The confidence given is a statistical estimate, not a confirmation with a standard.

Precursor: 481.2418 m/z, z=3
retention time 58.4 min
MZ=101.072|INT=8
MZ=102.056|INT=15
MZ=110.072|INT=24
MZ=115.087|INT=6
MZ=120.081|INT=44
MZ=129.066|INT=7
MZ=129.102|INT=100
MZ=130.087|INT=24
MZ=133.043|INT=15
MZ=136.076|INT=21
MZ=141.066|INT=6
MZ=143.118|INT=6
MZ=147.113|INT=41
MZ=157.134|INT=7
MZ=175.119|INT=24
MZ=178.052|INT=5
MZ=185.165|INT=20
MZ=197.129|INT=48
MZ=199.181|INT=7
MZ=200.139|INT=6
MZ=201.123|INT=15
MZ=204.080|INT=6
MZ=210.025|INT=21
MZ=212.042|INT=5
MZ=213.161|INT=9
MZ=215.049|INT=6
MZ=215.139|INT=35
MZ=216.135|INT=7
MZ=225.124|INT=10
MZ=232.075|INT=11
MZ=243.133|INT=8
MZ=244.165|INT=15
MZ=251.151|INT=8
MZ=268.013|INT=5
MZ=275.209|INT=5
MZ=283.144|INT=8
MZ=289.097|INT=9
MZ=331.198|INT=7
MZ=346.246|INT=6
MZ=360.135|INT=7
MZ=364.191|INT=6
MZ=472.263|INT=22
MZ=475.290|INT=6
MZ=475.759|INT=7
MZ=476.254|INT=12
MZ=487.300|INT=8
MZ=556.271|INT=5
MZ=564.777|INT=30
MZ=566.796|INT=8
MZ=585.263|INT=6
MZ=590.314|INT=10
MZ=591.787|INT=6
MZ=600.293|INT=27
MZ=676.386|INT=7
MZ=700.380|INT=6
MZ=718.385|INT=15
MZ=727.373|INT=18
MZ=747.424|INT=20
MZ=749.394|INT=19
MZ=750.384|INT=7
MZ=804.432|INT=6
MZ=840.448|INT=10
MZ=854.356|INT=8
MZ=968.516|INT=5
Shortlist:
  ELAC[Carbamidomethyl]QIHDEAKK (0.99)
Chemical formula: C60H100N18O21S
Theoretical neutral mass: 1440.7031 Da
Mass error: +0.3 ppm
Intensity explained: 48%
Order taken from the database: E1-L2
Fragment annotation:
m/z 101.072: imm(Q)
m/z 102.056: a1
m/z 110.072: imm(H)
m/z 129.102: y1-18
m/z 130.087: y1-17
m/z 133.043: imm(C(cam))
m/z 147.113: y1
m/z 215.139: a2
m/z 225.124: b2-18
m/z 243.133: b2
m/z 275.209: y2
m/z 346.246: y3
m/z 360.135: internal AC[Carbamidomethyl]Q
m/z 364.191: y6^2
m/z 475.290: y4
m/z 475.759: y8-18^2
m/z 476.254: y8-17^2
m/z 556.271: y9-17^2
m/z 564.777: y9^2
m/z 590.314: y5
m/z 591.787: y10-17^2
m/z 600.293: y10^2
m/z 727.373: y6
m/z 840.448: y7
m/z 968.516: y8

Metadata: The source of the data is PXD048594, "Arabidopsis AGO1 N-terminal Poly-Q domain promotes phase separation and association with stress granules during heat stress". The biological source of the sample is Arabidopsis thaliana. Conditions of this sample: material: seedlings, GFP immunoprecipitate. Digestion: trypsin. The instrument in this experiment was Q Exactive Plus.